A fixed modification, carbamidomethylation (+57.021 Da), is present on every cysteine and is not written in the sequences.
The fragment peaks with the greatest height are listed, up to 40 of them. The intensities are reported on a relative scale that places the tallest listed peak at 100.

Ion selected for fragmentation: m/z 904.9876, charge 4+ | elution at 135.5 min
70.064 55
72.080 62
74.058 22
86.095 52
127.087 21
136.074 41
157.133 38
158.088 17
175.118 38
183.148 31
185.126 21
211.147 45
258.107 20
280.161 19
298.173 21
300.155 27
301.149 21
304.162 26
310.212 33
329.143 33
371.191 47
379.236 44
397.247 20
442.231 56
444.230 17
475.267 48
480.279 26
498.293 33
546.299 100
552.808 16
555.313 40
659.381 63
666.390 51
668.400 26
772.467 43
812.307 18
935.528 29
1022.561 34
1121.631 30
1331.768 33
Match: ALDAALLEYGDSLGHVYPLSVTPIVSYILAK(carb)ER
Certainty: 90%
Formula: C166H262N40O50 | Theoretical neutral mass: 3615.9188 Da | Bonds covered: 16 of 32 | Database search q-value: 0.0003 | Protein match: A-type ATP synthase subunit C (atpC, I3R1C9) | Location: 288-320 | Measured neutral mass: 3615.921 Da
Marked peaks:
70.064 55 imm(P)
72.080 62 imm(V)
74.058 22 n/a
86.095 52 imm(L/I)
127.087 21 n/a
136.074 41 imm(Y)
157.133 38 a2
158.088 17 n/a
175.118 38 y1
183.148 31 n/a
185.126 21 b2
211.147 45 n/a
258.107 20 DAA internal
280.161 19 n/a
298.173 21 n/a
300.155 27 b3
301.149 21 K(carb)E internal
304.162 26 y2
310.212 33 PIV internal
329.143 33 n/a
371.191 47 b4
379.236 44 n/a
397.247 20 PLSV internal
442.231 56 b5
444.230 17 n/a
475.267 48 y3
480.279 26 n/a
498.293 33 PLSVT internal
546.299 100 y4
552.808 16 y9-17(2+)
555.313 40 b6
659.381 63 y5
666.390 51 y11(2+)
668.400 26 b7
772.467 43 y6
812.307 18 n/a
935.528 29 y7
1022.561 34 y8
1121.631 30 y9
1331.768 33 y11

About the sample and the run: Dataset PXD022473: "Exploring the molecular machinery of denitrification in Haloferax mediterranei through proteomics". Organism of origin: Haloferax mediterranei ATCC 33500. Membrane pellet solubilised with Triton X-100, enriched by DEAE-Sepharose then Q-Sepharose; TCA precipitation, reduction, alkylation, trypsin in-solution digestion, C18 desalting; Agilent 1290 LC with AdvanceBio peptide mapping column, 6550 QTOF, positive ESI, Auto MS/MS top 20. Experimental condition: strain: R-4 (ATCC 33500); material: membrane fraction (detergent micelles); genotype: wild type; treatment: anaerobic with 50 mM nitrate (denitrifying); time: 6 days anaerobic incubation; medium: 20% salt water with 0.5% yeast extract; extract: Triton X-100 solubilised membrane proteins; method: reversed-phase peptide LC, positive ESI QTOF, Auto MS/MS. Cleaved with trypsin. Which fragmentation method? CID.